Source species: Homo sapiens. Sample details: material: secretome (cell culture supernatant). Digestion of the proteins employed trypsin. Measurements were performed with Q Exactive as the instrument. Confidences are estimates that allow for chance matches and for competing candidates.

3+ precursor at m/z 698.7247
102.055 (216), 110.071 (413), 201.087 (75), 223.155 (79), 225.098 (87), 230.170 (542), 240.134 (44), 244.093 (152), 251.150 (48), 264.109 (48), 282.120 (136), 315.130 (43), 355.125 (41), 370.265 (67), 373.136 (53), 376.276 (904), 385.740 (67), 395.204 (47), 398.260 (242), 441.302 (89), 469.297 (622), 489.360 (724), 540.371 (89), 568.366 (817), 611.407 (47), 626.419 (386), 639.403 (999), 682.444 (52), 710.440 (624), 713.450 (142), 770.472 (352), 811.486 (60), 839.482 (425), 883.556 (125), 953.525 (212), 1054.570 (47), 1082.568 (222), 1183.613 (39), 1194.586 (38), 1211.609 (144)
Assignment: (+229.16)-PAAVAAENEEIGSHIK(+229.16)
Certainty: high, 99%
PTMs: a TMT 6/10/11-plex tag on the N-terminus and a TMT 6/10/11-plex tag on K16
Elemental formula: C86[13C]8H154N22[15N]2O29
Share of listed intensity explained: 100%
Backbone bonds with an ion: 14 of 15
Source protein: Talin-1 (TLN1, Q9Y490)
Taxon: Homo sapiens
Precursor neutral mass: 2093.152 Da
Ions assigned: 102.055 (immonium E) | 110.071 (immonium H) | 201.087 (internal AE) | 223.155 (internal HI-CO) | 225.098 (internal SH) | 230.170 (whole tag) | 244.093 (internal EN) | 251.150 (internal HI) | 264.109 (internal GSH-H2O) | 282.120 (internal GSH) | 315.130 (internal AEN) | 355.125 (internal ENE-H2O) | 370.265 (a2) | 373.136 (internal ENE) | 376.276 (y1) | 385.740 (y5++) | 395.204 (internal IGSH) | 398.260 (b2) | 441.302 (a3) | 469.297 (b3) | 489.360 (y2) | 540.371 (a4) | 568.366 (b4) | 611.407 (a5) | 626.419 (y3) | 639.403 (b5) | 682.444 (a6) | 710.440 (b6) | 713.450 (y4) | 770.472 (y5) | 811.486 (a7) | 839.482 (b7) | 883.556 (y6) | 953.525 (b8) | 1054.570 (a9) | 1082.568 (b9) | 1183.613 (a10) | 1194.586 (b10-NH3) | 1211.609 (b10)